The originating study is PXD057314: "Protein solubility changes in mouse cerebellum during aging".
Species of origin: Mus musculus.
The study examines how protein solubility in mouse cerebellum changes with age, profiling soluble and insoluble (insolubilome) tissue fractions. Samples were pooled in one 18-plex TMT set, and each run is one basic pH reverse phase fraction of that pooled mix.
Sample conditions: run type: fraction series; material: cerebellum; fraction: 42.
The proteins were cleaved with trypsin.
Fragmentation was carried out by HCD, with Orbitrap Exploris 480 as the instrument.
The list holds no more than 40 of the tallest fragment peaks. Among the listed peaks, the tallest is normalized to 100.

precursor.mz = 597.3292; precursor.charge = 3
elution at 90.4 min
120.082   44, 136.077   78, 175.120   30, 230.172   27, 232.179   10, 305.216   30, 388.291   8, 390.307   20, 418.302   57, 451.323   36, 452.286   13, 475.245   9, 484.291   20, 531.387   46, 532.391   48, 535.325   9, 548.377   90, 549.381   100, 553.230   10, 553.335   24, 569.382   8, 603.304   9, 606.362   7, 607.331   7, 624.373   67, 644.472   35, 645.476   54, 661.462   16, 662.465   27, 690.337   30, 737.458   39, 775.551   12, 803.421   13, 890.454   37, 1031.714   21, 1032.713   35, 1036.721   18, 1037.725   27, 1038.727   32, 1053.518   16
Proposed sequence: [TMTpro]-FTALYSLSQYHR
Match probability: 99%
Modifications: a TMTpro tag on the N-terminus
Chemical formula: C77[13C]7H125N19[15N]2O22
Precursor mass error: +9.7 ppm
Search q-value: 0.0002
From protein: Rho GTPase-activating protein 5 (Arhgap5, P97393)
Position in protein: 915-926
Measured neutral mass: 1788.966 Da
Assignments: 120.082 immonium F, 136.077 immonium Y, 175.120 y1, 305.216 cleaved tag, 452.286 b1, 475.245 y3, 535.325 b2-H2O, 553.335 b2, 603.304 y4, 606.362 b3-H2O, 624.373 b3, 690.337 y5, 737.458 b4, 803.421 y6, 890.454 y7, 1053.518 y8